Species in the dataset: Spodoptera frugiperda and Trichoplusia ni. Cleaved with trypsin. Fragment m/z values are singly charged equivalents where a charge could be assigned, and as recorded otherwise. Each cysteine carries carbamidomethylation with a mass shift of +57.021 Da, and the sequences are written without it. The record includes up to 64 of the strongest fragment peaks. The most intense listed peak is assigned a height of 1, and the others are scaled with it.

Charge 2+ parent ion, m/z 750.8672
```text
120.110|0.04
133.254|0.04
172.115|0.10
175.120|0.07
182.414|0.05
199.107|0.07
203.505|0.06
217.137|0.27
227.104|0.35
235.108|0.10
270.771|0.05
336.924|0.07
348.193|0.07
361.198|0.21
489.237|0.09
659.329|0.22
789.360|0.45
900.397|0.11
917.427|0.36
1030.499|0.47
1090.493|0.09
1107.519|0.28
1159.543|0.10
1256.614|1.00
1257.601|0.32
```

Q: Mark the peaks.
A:
175.120,y1 +R
361.198,y2 +W
789.360,y6
917.427,y7 +Q
1030.499,y8 +L
1159.543,y9 +E
1256.614,y10 +P
900.397,y7-NH3
217.137,a2
199.107,int PE-CO
227.104,int PE

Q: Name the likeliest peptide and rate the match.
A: MLPELQGQNEWR
Match probability: 0.99
Alternative assignments: none

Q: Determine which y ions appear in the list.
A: y1, y2, y6, y7, y8, y9 and y10.